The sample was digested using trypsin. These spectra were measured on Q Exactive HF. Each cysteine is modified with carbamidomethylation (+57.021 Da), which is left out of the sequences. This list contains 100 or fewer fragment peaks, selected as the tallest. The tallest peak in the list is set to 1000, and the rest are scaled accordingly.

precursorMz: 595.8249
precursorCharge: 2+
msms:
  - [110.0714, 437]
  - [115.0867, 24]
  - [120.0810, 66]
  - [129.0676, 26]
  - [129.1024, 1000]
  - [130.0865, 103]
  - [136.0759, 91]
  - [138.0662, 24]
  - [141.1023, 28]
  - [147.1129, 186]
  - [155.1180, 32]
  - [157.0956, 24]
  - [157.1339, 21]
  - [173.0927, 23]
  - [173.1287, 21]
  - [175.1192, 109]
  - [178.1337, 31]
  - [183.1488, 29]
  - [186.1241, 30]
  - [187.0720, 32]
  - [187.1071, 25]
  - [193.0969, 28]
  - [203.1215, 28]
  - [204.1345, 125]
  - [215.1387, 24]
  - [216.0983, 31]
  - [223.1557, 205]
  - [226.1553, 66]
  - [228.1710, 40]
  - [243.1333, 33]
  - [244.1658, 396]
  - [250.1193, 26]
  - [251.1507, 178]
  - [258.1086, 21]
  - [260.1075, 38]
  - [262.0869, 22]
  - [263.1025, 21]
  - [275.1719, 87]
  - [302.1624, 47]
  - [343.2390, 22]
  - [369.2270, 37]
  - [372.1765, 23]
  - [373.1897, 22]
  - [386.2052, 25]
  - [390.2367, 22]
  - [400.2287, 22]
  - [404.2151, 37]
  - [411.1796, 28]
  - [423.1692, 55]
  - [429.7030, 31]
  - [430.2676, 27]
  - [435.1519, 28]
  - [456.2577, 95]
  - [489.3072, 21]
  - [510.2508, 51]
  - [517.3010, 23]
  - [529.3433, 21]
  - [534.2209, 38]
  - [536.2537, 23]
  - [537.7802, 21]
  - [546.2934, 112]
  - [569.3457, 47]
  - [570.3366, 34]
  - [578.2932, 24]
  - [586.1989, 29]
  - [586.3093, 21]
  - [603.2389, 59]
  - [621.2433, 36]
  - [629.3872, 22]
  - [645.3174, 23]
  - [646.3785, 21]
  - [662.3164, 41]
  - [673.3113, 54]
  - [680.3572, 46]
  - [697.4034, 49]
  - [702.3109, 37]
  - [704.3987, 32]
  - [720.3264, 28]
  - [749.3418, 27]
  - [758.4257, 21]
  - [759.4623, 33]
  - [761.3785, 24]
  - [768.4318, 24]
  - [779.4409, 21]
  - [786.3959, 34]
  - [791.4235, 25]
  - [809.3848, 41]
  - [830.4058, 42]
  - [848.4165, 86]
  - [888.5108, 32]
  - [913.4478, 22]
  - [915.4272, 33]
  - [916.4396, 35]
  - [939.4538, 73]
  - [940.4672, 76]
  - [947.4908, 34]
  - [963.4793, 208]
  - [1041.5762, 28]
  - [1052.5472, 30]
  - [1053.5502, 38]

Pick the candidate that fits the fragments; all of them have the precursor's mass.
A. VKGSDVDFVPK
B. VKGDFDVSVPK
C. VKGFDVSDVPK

The answer is B, VKGDFDVSVPK.

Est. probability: 99%
Fragment matches: 147.1129 -> y1 | 244.1658 -> y2 | 343.2390 -> y3 | 430.2676 -> y4 | 791.4235 -> y7 | 963.4793 -> y9 | 546.2934 -> y10++ | 228.1710 -> b2 | 662.3164 -> b6 | 761.3785 -> b7 | 848.4165 -> b8 | 947.4908 -> b9 | 129.1024 -> y1-H2O | 130.0865 -> y1-NH3 | 226.1553 -> y2-H2O | 537.7802 -> y10-NH3++ | 830.4058 -> b8-H2O | 435.1519 -> int GDFD | 120.0810 -> imm(F)